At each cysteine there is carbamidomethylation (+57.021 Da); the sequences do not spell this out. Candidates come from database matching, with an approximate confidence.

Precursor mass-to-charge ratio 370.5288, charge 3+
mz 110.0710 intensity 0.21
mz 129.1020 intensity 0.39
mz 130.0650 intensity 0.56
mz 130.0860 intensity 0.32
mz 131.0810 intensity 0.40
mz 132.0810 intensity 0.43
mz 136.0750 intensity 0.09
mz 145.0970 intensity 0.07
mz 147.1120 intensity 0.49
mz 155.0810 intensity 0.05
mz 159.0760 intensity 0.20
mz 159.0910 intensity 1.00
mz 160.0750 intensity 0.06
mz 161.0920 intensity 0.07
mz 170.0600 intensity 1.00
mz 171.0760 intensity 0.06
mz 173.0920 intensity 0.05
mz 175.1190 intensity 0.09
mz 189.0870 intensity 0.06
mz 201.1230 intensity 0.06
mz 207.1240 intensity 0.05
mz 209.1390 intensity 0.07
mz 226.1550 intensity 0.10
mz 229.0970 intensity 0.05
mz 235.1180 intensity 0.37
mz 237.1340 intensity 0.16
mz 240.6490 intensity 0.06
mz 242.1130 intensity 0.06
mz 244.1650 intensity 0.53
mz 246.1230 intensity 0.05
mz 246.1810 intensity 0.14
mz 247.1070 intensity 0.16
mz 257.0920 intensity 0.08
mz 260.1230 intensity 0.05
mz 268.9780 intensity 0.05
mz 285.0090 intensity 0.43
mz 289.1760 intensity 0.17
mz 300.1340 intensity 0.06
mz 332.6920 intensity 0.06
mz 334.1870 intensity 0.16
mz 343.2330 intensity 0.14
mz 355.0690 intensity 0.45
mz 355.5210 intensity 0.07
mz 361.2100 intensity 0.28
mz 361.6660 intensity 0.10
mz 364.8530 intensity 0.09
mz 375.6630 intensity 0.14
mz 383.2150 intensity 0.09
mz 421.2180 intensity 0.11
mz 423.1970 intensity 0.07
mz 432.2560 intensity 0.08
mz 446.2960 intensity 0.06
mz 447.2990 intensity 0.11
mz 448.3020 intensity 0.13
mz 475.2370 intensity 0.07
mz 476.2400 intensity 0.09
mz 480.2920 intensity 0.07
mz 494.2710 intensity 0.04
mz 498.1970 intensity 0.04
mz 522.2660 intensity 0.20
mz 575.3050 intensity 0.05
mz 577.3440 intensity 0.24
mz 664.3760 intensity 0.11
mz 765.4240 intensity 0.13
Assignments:
110.0710 → Imm-H
129.1020 → y1-H2O
130.0860 → y1-NH3
147.1120 → y1
159.0910 → Imm-W
226.1550 → y2-H2O
240.6490 → y4++
242.1130 → int. SAT-H2O
244.1650 → y2
246.1230 → a2
260.1230 → int. SAT
289.1760 → y5++
332.6920 → y6++
334.1870 → int. PHV
343.2330 → y3
364.8530 → precursor-NH3+++
383.2150 → y7++
421.2180 → int. SPHV
423.1970 → int. TSPH
480.2920 → y4
577.3440 → y5
664.3760 → y6
765.4240 → y7
Plausible peptides:
1) WSATSPHVPK - confident
Chemical formula: C51H76N14O14
Error: -1.8 ppm
Explained intensity: 41%
Order not fixed by the main ion series: W1-A3

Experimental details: Digestion was done with trypsin. Recorded on Q Exactive HF-X.